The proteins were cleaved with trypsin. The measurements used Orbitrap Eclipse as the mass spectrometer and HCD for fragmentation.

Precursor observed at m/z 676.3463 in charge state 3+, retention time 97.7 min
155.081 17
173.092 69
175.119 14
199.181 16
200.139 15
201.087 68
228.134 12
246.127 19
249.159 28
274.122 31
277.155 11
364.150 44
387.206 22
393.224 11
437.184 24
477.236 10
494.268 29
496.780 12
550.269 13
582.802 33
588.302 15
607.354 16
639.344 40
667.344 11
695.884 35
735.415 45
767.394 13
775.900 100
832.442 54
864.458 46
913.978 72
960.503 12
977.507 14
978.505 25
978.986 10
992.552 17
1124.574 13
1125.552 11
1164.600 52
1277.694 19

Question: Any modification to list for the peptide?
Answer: Yes, carbamidomethylation on C5.

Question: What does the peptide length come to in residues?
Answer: The peptide has 18 residues.

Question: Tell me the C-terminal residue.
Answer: R, arginine.

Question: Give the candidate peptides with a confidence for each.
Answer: AEYLC(+57.02)LIGDKEGALTAFR, 99%

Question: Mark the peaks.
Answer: 173.09 -> a2, 175.12 -> y1, 201.09 -> b2, 246.13 -> int(LC(+57.02)-CO), 249.16 -> int(YL-CO), 274.12 -> int(LC(+57.02)), 277.16 -> int(YL), 364.15 -> b3, 387.21 -> int(LC(+57.02)L), 393.22 -> y3, 437.18 -> int(YLC(+57.02)), 477.24 -> b4, 494.27 -> y4, 496.78 -> y9²⁺, 550.27 -> int(YLC(+57.02)L), 582.80 -> y11²⁺, 607.35 -> y5, 639.34 -> y12²⁺, 695.88 -> y13²⁺, 735.42 -> y7, 775.90 -> y14²⁺, 832.44 -> y15²⁺, 864.46 -> y8, 913.98 -> y16²⁺, 978.51 -> y17²⁺, 992.55 -> y9, 1164.60 -> y11, 1277.69 -> y12